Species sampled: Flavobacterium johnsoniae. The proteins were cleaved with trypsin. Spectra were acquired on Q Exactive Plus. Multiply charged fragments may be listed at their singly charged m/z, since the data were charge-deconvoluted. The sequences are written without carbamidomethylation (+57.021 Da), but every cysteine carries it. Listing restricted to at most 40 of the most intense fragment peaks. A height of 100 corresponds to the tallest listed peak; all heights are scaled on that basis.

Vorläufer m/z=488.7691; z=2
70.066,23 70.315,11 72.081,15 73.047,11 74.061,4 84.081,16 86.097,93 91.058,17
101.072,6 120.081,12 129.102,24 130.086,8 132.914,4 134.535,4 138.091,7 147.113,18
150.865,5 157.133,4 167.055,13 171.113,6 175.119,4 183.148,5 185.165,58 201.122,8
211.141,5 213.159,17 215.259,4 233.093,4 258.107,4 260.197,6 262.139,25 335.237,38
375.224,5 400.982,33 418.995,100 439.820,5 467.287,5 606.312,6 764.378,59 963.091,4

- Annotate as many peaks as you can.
  147.113 (y1 +K) | 260.197 (y2 +L) | 375.224 (y3 +D) | 606.312 (y6 +SSG) | 764.378 (y8 +SA) | 213.159 (b2 +IV) | 129.102 (y1-H2O) | 130.086 (y1-NH3) | 185.165 (a2) | 72.081 (immonium V) | 84.081 (immonium K-NH3) | 86.097 (immonium L/I)

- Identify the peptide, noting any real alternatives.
  IVSASSGDLK, 99%

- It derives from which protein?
  alpha-L-fucosidase (Fjoh_2028, A5FIA7), residues 572 to 581.

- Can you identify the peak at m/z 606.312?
  The annotation at m/z 606.312 is y6, which stands for the last 6 residues (SSGDLK), charge 1+.

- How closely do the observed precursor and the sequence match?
  The mass error is 0.0 ppm, as the calculated m/z is 488.7691.

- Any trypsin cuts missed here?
  Missed cleavages: none.